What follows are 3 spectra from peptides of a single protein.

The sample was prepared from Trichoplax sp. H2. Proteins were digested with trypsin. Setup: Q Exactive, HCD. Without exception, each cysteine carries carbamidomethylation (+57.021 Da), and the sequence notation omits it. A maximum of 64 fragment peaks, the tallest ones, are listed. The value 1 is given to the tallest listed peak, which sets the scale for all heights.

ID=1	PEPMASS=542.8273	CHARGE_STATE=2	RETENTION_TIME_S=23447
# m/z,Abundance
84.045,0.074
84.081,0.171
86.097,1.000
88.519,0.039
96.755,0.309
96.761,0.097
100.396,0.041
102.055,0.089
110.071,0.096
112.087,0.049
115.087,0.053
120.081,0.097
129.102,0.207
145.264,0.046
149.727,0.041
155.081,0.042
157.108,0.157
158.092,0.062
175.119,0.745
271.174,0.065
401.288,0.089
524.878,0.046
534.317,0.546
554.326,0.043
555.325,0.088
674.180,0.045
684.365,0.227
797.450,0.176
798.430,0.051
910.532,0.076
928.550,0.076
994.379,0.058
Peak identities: y1+ 175.119, y3+ 401.288, y8+ 928.550, b5+ 555.325, b6+ 684.365, b7+ 797.450, b8+ 910.532, y1-H2O+ 157.108, y1-NH3+ 158.092, y2-NH3+ 271.174, precursor-NH3++ 534.317, immonium E-H2O 84.045, immonium L/I 86.097, immonium E 102.055, immonium R-NH3 112.087
Proposed peptide: RGVLEELLR (confidence 99%)

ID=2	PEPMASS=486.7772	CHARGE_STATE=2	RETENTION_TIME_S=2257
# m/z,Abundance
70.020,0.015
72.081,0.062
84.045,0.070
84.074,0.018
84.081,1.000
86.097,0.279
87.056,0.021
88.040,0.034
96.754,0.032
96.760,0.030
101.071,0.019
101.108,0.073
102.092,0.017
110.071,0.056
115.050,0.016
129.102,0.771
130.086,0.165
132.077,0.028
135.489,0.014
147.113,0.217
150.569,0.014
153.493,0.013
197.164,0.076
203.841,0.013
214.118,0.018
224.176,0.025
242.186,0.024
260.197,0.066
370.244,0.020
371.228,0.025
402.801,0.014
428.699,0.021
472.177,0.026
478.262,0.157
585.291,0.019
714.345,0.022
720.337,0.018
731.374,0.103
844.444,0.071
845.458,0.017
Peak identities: y1+ 147.113, y2+ 260.197, y6+ 731.374, y7+ 844.444, b2+ 242.186, b5+ 585.291, y1-H2O+ 129.102, y1-NH3+ 130.086, y3-H2O+ 370.244, y3-NH3+ 371.228, y6-NH3+ 714.345, b2-H2O+ 224.176, a1+ 101.108, precursor-NH3++ 478.262, int(NNDQ) 472.177, immonium Q-NH3 84.045, immonium K-NH3 84.081, immonium L/I 86.097, immonium N 87.056, immonium D 88.040, immonium Q 101.071
Proposed peptide: KLNNDQLK (confidence 99%)

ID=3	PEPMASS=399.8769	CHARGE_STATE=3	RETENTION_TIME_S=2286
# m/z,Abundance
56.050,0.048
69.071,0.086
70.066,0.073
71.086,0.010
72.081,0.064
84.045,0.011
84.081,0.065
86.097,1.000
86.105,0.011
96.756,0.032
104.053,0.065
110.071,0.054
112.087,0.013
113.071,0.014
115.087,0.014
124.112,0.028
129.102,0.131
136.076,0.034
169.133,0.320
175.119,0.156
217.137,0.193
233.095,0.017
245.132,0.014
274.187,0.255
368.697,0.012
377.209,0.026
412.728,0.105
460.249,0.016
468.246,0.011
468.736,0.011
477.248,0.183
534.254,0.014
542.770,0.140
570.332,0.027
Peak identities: y1+ 175.119, y2+ 274.187, y4+ 460.249, y6++ 377.209, y7++ 412.728, y8++ 477.248, y9++ 542.770, b2+ 245.132, y6-NH3++ 368.697, y8-H2O++ 468.246, y8-NH3++ 468.736, y9-NH3++ 534.254, a2+ 217.137, immonium V 72.081, immonium E-H2O 84.045, immonium L/I 86.097, immonium M 104.053, immonium H 110.071, immonium R-NH3 112.087
Proposed peptide: IMEAHRGEVR (confidence 99%)

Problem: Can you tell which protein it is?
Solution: Oligomycin sensitivity conferral protein (TRIADDRAFT_63937, B3RXR9, Trichoplax adhaerens).

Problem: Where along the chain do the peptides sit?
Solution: RGVLEELLR (99-107), IMEAHRGEVR (141-150), KLNNDQLK (158-165).

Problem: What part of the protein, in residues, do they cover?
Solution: 12% of the protein: 27 of 223 residues.